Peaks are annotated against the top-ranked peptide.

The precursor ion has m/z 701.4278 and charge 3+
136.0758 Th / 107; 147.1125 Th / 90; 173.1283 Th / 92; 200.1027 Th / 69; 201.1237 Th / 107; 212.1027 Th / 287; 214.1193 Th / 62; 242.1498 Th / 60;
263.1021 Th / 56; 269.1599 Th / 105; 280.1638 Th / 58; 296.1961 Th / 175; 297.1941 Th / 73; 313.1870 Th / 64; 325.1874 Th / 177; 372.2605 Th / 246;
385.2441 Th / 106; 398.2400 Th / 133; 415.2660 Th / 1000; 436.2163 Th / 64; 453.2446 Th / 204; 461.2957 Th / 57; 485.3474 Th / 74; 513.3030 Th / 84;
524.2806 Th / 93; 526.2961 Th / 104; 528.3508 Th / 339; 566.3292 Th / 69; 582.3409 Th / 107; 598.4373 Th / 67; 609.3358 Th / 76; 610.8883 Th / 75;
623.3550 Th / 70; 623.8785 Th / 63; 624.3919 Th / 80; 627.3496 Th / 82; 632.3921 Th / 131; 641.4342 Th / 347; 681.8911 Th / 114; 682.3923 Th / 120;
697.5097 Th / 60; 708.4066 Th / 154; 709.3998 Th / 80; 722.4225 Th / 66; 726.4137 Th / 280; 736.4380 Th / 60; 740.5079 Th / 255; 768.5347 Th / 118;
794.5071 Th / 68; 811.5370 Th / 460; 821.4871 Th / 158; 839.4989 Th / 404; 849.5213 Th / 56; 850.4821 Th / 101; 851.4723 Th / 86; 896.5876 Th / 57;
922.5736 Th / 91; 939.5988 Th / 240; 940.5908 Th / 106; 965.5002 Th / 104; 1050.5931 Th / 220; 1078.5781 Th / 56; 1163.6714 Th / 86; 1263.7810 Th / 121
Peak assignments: y1+ +K = 147.1125 | y3+ +PK[Carbamyl] = 415.2660 | y4+ +L = 528.3508 | y5+ +L = 641.4342 | y6+ +V = 740.5079 | y7+ +A = 811.5370 | y8+ +Q = 939.5988 | y11+ +PNI = 1263.7810 | y11++ = 632.3921 | b2+ +VT = 201.1237 | b4+ +IA = 385.2441 | b5+ +Q = 513.3030 | b7+ +GG = 627.3496 | b8+ +V = 726.4137 | b9+ +L = 839.4989 | b11+ +PN = 1050.5931 | b12+ +I = 1163.6714 | y3-NH3+ = 398.2400 | y7-NH3+ = 794.5071 | y8-NH3+ = 922.5736 | y11-NH3++ = 623.8785 | b3-H2O+ = 296.1961 | b7-H2O+ = 609.3358 | b8-H2O+ = 708.4066 | b9-H2O+ = 821.4871 | a2+ = 173.1283 | int(AQ) = 200.1027 | int(PN) = 212.1027 | int(GGV) = 214.1193 | int(IQ) = 242.1498 | int(PK[Carbamyl]) = 269.1599 | int(IAQ) = 313.1870 | int(LPN) = 325.1874 | int(PNIQ) = 453.2446 | int(PNIQA) = 524.2806 | int(PNIQAV) = 623.3550
Candidate: VTIAQGGVLPNIQAVLLPK[Carbamyl]K
ID confidence: 90%
Other candidates: -
Modified residues: carbamylation on K19; Theoretical neutral mass: 2101.2623 Da; Explained intensity: 73%; Cleavages seen: 14 of 19; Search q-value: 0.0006; Residues whose order the peaks leave open: V1-T2, I3-A4, P10-N11, P18-K19

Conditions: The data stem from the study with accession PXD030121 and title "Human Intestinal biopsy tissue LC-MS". Organism of origin: Homo sapiens. Sample conditions: material: colon biopsy tissue; clinical group: severe ulcerative colitis; treatment: none (no infliximab history). Digestion protease: trypsin. The fragmentation method was HCD, and the measurements were made on Orbitrap Exploris 480.